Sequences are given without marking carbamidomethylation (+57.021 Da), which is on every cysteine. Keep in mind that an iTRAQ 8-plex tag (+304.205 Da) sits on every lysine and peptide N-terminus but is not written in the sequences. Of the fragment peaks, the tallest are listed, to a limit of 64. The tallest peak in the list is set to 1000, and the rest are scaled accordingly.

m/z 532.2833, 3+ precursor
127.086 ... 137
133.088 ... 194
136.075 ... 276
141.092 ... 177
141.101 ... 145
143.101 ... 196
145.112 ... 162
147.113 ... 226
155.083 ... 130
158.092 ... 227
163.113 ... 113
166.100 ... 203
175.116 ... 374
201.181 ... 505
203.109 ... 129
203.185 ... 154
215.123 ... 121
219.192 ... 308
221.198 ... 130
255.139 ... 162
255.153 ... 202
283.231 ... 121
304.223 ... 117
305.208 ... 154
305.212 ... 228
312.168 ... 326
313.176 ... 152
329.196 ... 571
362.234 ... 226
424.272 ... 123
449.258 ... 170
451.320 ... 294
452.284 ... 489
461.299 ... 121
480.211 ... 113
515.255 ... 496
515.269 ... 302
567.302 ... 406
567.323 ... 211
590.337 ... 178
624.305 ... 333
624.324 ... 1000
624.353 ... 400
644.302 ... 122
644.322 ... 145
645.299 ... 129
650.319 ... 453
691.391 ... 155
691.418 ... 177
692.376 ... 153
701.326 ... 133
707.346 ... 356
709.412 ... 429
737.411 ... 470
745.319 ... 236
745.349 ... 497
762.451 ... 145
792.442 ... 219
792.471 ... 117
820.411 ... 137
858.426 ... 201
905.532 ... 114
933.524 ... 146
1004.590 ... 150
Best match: FDGILTEGEGPR [secure]
Chemical formula: C63[13C]7H111N18[15N]O23
Theoretical neutral mass: 1593.8305 Da
Precursor error: -1.5 ppm
Protein match: ERO1-like protein alpha (ERO1A, A0ABI7WGJ7)
Taxon: Felis catus
Order not fixed by the main ion series: G8-E9, G10-P11
Peak identities:
ion	m/z
y1-17	158.09
y1	175.12
cleaved tag	305.21
y3-17	312.17
y3	329.20
b1	452.28
y5	515.26
b2	567.30
b3	624.32
y6	644.30
a4	709.41
b4	737.41
y7	745.35
y8	858.43
b6-18	933.52

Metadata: The sample was obtained from Felis catus. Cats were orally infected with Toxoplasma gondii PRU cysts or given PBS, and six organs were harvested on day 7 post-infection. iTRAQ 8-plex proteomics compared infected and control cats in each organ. Experimental condition: time: 7 days post-infection. The proteins were cleaved with trypsin. The instrument used was TripleTOF 5600.